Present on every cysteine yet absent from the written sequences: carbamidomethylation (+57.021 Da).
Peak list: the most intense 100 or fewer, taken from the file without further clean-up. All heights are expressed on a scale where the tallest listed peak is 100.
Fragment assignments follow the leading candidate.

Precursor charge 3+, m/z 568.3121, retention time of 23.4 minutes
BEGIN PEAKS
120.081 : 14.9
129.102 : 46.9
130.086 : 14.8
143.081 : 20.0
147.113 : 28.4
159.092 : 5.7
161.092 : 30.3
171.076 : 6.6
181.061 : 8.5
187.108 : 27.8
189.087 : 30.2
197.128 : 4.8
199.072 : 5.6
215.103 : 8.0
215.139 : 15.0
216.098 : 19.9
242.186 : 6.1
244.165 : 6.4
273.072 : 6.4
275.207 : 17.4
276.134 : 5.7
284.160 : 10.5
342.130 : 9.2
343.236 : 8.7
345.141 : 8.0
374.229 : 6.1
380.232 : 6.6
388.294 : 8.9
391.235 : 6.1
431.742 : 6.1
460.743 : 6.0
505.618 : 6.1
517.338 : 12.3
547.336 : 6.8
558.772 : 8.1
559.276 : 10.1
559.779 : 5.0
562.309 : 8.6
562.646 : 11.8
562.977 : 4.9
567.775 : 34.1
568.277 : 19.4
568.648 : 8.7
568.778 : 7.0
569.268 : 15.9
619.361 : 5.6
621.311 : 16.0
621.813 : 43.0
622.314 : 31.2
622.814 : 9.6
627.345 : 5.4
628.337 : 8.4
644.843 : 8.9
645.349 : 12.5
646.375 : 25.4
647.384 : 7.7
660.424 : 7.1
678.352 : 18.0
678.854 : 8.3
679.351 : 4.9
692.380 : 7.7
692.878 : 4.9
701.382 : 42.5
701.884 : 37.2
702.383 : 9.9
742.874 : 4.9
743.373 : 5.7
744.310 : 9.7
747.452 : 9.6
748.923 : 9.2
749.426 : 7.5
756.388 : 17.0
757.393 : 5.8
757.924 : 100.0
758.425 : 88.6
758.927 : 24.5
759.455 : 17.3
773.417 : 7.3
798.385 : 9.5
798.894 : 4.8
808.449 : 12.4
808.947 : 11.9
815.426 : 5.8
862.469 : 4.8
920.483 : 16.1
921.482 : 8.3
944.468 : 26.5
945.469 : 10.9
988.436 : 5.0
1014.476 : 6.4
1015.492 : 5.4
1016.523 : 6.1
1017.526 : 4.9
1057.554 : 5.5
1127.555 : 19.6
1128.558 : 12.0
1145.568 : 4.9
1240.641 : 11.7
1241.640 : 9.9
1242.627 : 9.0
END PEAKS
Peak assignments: 129.10 -> y1-H2O | 130.09 -> y1-NH3 | 147.11 -> y1 | 161.09 -> a2 | 171.08 -> b2-H2O | 189.09 -> b2 | 197.13 -> internal TL-H2O | 215.14 -> internal TL | 242.19 -> internal IK | 275.21 -> y2 | 284.16 -> b3-H2O | 380.23 -> y6²⁺ | 388.29 -> y3 | 505.62 -> y12³⁺ | 517.34 -> y4 | 562.31 -> precursor-H2O³⁺ | 562.65 -> precursor-H2O³⁺ 13C | 562.98 -> precursor-H2O³⁺ 13C2 | 644.84 -> y10²⁺ | 645.35 -> y10²⁺ 13C | 646.38 -> y5 | 647.38 -> y5 13C | 692.38 -> y11-H2O²⁺ | 692.88 -> y11-H2O²⁺ 13C | 701.38 -> y11²⁺ | 701.88 -> y11²⁺ 13C | 702.38 -> y11²⁺ 13C2 | 748.92 -> y12-H2O²⁺ | 749.43 -> y12-H2O²⁺ 13C | 757.92 -> y12²⁺ | 758.43 -> y12²⁺ 13C | 758.93 -> y12²⁺ 13C2 | 759.46 -> y6 | 808.45 -> y13²⁺ | 808.95 -> y13²⁺ 13C | 815.43 -> b7 | 944.47 -> b8 | 945.47 -> b8 13C | 1057.55 -> b9
Candidate sequences: {"STLLRDEELEEIKK": "secure, 99%"}
PTMs: none; Chemical formula: C73H127N19O27; Precursor mass error: -0.2 ppm; Intensity explained: 53%; Cleavages seen: 11 of 13; Precursor neutral mass: 1701.914 Da

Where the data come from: The sample under study is from Homo sapiens. Experimental condition: run type: fraction series; strain: Hep3B; material: cells; health: hepatocellular carcinoma; method: Q Exactive, data-dependent LC-MS/MS; fraction: fraction 20. Fragmentation | HCD.